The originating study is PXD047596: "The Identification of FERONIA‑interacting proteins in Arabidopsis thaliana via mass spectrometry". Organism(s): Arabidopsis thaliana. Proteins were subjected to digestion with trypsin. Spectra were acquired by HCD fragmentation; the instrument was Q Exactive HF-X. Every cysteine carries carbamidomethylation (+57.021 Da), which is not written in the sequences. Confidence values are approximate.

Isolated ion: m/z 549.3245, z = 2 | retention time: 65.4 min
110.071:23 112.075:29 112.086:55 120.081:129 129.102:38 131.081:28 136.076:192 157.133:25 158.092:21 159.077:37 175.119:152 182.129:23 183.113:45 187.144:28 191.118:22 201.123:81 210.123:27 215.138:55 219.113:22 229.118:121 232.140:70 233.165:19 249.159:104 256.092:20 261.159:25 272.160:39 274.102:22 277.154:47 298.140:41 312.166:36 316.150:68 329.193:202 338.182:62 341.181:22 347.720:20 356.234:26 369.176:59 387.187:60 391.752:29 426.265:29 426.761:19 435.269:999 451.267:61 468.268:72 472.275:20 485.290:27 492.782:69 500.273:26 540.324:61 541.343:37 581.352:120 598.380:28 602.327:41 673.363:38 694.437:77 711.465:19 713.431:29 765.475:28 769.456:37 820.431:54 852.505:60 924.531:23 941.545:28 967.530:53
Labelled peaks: 175.119 y1; 232.140 y2; 329.193 y3; 485.290 y4; 598.380 y5; 711.465 y6; 356.234 y6^2+; 391.752 y7^2+; 435.269 y8^2+; 492.782 y9^2+; 229.118 b2; 316.150 b3; 387.187 b4; 500.273 b5; 769.456 b7; 158.092 y1-NH3; 312.166 y3-NH3; 468.268 y4-NH3; 581.352 y5-NH3; 694.437 y6-NH3; 347.720 y6-NH3^2+; 765.475 y7-NH3; 852.505 y8-NH3; 426.265 y8-H2O^2+; 967.530 y9-NH3; 298.140 b3-H2O; 369.176 b4-H2O; 201.123 a2; 472.275 a5; 540.324 p-H2O^2+; 131.081 int SA-CO; 159.077 int SA; 256.092 int DSA-H2O; 272.160 int SAL; 274.102 int DSA; 112.086 R-NH3 immonium
Top hit: LDSALLRPGR
Confidence: likely, 65%
Close rivals: IDSALLRPGR - long shot, 30%
These differ only by I and L, which have the same mass.
Neutral mass: 1096.634 Da